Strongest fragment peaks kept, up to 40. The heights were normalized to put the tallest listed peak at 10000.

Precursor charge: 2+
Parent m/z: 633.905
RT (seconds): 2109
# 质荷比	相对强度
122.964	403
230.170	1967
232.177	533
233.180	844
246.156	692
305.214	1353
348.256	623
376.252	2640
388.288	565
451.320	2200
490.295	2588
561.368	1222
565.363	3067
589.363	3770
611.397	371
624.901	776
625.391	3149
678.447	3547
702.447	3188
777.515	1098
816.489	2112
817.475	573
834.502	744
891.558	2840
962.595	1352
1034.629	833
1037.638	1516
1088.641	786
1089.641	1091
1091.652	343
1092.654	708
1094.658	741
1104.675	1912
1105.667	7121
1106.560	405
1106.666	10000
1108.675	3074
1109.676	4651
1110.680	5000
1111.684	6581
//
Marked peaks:
- y(1) +K(tmtpro), 451.320
- y(2) +N, 565.363
- y(3) +L, 678.447
- y(4) +V, 777.515
- y(6) +GG, 891.558
- b(1) +(tmtpro)-A, 376.252
- b(3) +GG, 490.295
- b(4) +V, 589.363
- b(5) +L, 702.447
- b(6) +N, 816.489
- a(1), 348.256
- a(4), 561.368
- precursor-H2O++, 624.901
- precursor-NH3++, 625.391
- tag ion, 305.214
Best hit: (tmtpro)-AGGVLNK(tmtpro) (good)
Modified residues: a TMTpro tag on the N-terminus and a TMTpro tag on K7
Calculated monoisotopic mass: 1265.7953 Da
Cleavages seen: 5 of 6
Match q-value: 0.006
Order not shown by the fragments: none

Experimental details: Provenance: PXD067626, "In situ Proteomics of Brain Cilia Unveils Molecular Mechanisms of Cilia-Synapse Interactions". The analysed material came from Mus musculus. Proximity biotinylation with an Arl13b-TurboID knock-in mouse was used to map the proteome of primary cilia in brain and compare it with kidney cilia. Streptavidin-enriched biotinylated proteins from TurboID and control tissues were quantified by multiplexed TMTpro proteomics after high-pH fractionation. Conditions of this sample: extract: streptavidin-enriched biotinylated proteins; fraction: fraction 9. The proteins underwent trypsin digestion. Fragmentation mode: HCD.